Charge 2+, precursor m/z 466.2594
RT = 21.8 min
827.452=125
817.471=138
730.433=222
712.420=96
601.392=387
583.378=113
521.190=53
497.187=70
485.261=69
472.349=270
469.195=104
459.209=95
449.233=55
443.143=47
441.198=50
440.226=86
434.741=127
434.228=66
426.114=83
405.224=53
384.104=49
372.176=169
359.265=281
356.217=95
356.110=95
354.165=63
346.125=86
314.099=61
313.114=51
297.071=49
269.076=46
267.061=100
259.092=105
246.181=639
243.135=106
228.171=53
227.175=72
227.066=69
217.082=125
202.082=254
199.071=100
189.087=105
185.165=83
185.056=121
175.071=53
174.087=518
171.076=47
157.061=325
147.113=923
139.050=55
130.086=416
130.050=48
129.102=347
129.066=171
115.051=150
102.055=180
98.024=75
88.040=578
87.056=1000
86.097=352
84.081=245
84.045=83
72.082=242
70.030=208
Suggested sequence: NSEELLVK
Posterior probability: 0.99
Modified residues: none
Chemical formula: C40H70N10O15
Bonds covered: 7 of 7
Observed mass: 930.504 Da
Annotation: 87.056 -> a1, 147.113 -> y1, 246.181 -> y2, 174.087 -> a2, 130.086 -> y1-NH3, 601.392 -> y5, 86.097 -> L/I immonium, 129.102 -> y1-H2O, 359.265 -> y3, 472.349 -> y4, 202.082 -> b2, 84.081 -> K-NH3 immonium, 72.082 -> V immonium, 730.433 -> y6, 102.055 -> E immonium, 372.176 -> internal-EEL, 817.471 -> y7, 217.082 -> internal-SE, 185.056 -> b2-NH3, 583.378 -> y5-H2O, 243.135 -> internal-EL, 259.092 -> internal-EE, 189.087 -> internal-SE-CO, 199.071 -> internal-SE-H2O, 712.420 -> y6-H2O, 459.209 -> internal-SEEL, 356.217 -> internal-ELL, 346.125 -> internal-SEE, 84.045 -> E-H2O immonium, 227.175 -> internal-LL, 485.261 -> internal-EELL, 354.165 -> internal-EEL-H2O, 314.099 -> b3-NH3, 228.171 -> y2-H2O, 313.114 -> b3-H2O, 443.143 -> b4-NH3

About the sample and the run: Enzymatic digestion was performed using trypsin. Fragmentation type: HCD.